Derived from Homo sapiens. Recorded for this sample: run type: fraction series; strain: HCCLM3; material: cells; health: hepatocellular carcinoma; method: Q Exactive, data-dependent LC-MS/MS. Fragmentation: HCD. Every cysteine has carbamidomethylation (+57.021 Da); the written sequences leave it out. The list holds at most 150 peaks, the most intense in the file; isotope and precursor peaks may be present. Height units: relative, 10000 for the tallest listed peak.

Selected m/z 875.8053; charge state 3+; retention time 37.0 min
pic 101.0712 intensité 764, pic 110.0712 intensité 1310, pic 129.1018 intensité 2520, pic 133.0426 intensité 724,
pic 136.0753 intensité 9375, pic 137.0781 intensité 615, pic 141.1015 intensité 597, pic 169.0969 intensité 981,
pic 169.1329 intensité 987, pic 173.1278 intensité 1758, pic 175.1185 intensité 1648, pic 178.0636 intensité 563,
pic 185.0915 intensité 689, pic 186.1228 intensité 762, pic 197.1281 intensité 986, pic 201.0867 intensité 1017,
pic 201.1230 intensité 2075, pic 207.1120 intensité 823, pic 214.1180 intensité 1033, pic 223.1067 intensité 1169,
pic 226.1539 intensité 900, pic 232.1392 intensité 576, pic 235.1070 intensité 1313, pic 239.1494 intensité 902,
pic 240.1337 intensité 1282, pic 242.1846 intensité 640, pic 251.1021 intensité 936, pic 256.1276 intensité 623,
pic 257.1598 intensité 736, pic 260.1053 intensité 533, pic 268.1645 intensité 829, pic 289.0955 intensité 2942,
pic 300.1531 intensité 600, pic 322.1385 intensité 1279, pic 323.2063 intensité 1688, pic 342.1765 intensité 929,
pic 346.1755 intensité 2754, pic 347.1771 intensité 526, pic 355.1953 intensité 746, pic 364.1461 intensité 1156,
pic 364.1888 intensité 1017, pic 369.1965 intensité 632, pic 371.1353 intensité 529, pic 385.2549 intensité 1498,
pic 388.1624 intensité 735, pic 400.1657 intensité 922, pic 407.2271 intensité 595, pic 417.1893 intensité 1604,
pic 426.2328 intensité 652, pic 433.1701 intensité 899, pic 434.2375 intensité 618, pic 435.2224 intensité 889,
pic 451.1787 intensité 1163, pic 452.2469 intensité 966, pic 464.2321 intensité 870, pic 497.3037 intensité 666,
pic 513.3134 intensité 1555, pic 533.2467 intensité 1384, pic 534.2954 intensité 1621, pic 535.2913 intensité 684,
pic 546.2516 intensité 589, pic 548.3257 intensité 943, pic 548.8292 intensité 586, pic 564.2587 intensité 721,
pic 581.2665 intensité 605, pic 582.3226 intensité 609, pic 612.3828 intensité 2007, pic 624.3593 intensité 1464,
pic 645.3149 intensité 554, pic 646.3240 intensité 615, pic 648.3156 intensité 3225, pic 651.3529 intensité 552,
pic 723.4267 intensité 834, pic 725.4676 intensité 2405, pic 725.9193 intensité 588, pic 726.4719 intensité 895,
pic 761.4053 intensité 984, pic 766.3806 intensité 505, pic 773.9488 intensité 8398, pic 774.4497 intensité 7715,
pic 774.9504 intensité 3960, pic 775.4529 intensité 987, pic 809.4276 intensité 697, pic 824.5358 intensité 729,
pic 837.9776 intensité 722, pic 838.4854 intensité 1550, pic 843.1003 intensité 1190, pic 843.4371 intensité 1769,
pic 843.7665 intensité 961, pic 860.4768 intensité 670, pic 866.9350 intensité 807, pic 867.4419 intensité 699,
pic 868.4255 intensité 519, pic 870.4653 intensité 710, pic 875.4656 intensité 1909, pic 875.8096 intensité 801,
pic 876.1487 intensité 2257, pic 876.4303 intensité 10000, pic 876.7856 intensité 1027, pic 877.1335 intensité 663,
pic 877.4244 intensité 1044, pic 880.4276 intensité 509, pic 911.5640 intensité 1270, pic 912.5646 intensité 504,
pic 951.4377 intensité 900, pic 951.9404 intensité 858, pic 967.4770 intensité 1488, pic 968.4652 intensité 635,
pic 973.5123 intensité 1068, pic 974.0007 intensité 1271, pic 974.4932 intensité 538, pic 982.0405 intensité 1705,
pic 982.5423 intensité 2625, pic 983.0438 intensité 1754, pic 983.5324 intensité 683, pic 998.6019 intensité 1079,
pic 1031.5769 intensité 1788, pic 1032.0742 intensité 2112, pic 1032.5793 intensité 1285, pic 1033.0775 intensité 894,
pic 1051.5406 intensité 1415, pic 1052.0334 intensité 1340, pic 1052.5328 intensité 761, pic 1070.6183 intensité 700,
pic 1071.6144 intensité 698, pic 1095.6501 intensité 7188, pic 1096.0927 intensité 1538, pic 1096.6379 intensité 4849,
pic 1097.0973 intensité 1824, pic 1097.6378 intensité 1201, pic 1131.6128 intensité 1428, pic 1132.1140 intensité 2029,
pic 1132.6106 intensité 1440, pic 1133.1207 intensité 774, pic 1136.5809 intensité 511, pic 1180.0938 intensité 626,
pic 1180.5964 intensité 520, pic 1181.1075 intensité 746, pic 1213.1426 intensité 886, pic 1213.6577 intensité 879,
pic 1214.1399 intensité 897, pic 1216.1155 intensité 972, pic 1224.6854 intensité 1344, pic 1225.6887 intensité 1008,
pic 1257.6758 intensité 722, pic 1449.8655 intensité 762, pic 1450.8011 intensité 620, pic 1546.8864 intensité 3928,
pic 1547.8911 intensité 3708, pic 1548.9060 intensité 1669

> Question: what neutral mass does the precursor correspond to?
Neutral mass = 3 × (m/z − 1.00728) = 2624.394 Da.

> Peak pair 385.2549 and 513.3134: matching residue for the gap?
Difference 128.0585, in line with glutamine (Q) (residue mass 128.0586).

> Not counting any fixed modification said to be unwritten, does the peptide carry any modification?
No modifications to list.

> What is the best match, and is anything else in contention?
- LSYAEVCQKPPKEPSSVLVQPLR: 99%

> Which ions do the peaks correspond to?
136.0753 imm Y, 773.9488 y14++, 774.4497 y14++ iso1, 1095.6501 y10, 774.9504 y14++ iso2, 1546.8864 y14, 1547.8911 y14 iso1, 289.0955 CQ internal, 346.1755 b3-H2O, 982.5423 y17++ iso1, 725.4676 y6, 876.1487 precursor+++ iso1, 1032.0742 y18++ iso1, 201.1230 b2, 1132.1140 y20++ iso1, 612.3828 y5, 1031.5769 y18++, 173.1278 a2, 983.0438 y17++ iso2, 982.0405 y17++, 323.2063 KPP internal, 1548.9060 y14 iso2, 175.1185 y1, 417.1893 CQK internal, 513.3134 y4, 1096.0927 y19++, 385.2549 y3, 1132.6106 y20++ iso2, 1131.6128 y20++, 1224.6854 y11, 235.1070 YA internal, 1032.5793 y18++ iso2, 322.1385 SYA internal, 911.5640 y8, 223.1067 SY-CO internal, 451.1787 SYAE internal, 998.6019 y9, 973.5123 y17-NH3++, 201.0867 AE internal, 364.1888 b3, 1225.6887 y11 iso1, 775.4529 y14++ iso3, 452.2469 PPKE internal, 548.3257 y10++, 251.1021 SY internal, 226.1539 KP internal, 951.4377 b8, 726.4719 y6 iso1, 1033.0775 y18++ iso3, 435.2224 b4, 1213.1426 y21++, 207.1120 YA-CO internal, 875.8096 precursor+++, 1133.1207 y20++ iso3, 101.0712 imm Q, 355.1953 PKE internal, 257.1598 y4++, 388.1624 VCQ internal, 824.5358 y7, 133.0426 imm C(cam), 564.2587 b5, 185.0915 PS internal, 137.0781 imm Y iso1, 300.1531 AEV internal, 407.2271 a4, 546.2516 b5-H2O, 548.8292 y10++ iso1, 645.3149 b6-H2O, 260.1053 VC internal, 347.1771 b3-H2O iso1, 912.5646 y8 iso1

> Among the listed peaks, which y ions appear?
y1, y3, y4, y5, y6, y7, y8, y9, y10, y11, y14, y17, y18, y19, y20 and y21.

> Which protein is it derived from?
La-related protein 4 (LARP4, Q71RC2), residues 617 to 639.

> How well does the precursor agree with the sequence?
The error is -2.1 ppm, given a calculated m/z of 875.8071.

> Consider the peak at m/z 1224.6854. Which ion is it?
That's y11 at m/z 1224.6854, in other words the last 11 residues (EPSSVLVQPLR), charge 1+.